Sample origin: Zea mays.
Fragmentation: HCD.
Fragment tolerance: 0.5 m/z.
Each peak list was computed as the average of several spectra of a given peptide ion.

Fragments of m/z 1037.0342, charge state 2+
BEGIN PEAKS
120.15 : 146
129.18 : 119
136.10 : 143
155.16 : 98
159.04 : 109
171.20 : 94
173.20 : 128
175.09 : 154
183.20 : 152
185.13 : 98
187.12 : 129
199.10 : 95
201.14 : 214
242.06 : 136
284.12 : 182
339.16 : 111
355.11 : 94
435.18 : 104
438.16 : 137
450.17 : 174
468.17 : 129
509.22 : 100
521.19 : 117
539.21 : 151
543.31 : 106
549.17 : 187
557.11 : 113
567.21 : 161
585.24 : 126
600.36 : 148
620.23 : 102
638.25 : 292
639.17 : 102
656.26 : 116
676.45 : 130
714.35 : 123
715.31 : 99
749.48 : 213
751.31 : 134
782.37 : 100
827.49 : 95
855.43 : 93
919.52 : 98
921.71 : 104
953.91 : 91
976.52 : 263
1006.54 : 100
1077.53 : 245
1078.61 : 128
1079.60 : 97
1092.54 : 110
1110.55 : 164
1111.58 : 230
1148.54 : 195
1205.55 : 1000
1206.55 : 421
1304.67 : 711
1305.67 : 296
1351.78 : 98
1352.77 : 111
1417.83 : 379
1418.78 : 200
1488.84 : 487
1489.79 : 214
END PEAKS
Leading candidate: EDGPSVAIVGATGAVGQEFLR 0.99
Matched intensity: 59%
Annotation: 120.15 = immonium F | 175.09 = y1 | 284.12 = b3-18 | 435.18 = y3 | 468.17 = b5-18 | 539.21 = y10(2+) | 567.21 = b6-18 | 585.24 = b6 | 638.25 = b7-18 | 639.17 = b7-18 13C | 656.26 = b7 | 749.48 = y6 | 751.31 = b8-18 | 919.52 = y8 | 976.52 = y9 | 1077.53 = y10 | 1078.61 = y10 13C | 1148.54 = y11 | 1205.55 = y12 | 1206.55 = y12 13C | 1304.67 = y13 | 1305.67 = y13 13C | 1417.83 = y14 | 1418.78 = y14 13C | 1488.84 = y15 | 1489.79 = y15 13C